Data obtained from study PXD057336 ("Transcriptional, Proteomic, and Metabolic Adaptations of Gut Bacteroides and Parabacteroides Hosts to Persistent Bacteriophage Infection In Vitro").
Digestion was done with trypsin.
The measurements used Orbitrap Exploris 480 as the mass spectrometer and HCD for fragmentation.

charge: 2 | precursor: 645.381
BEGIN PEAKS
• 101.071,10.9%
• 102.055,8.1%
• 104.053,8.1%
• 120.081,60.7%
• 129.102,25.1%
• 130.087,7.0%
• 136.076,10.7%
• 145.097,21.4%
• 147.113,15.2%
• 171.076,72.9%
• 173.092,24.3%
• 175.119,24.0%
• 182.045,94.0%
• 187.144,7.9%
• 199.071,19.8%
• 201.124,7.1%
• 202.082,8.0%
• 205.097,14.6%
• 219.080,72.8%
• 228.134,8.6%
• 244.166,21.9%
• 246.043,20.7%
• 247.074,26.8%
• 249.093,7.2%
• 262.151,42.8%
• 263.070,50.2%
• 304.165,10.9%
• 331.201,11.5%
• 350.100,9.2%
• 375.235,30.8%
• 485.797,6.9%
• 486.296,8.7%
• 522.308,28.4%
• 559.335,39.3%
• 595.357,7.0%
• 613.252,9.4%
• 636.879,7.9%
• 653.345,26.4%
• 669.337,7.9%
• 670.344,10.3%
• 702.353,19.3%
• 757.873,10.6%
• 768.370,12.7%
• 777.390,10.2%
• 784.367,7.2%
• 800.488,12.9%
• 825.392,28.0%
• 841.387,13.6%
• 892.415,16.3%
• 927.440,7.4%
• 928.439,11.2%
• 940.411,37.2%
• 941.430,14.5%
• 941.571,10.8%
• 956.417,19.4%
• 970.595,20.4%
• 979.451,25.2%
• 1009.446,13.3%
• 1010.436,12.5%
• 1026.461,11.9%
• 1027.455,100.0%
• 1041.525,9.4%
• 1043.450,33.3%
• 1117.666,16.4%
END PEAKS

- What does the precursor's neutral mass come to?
  Subtract 1.00728 from the m/z and multiply the result by 2: 1288.747 Da.

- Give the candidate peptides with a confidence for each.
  {"TAFGIDKILSPK": "90%"}

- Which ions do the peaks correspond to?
  120.081: imm. F; 129.102: y1-H2O; 130.087: y1-NH3; 145.097: a2; 147.113: y1; 173.092: b2; 244.166: y2; 331.201: y3; 485.797: y9++; 559.335: y10++; 800.488: y7; 970.595: y9; 1117.666: y10

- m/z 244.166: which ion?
  m/z 244.166 is assigned as y2, that is, the last 2 residues (PK), charge 1+.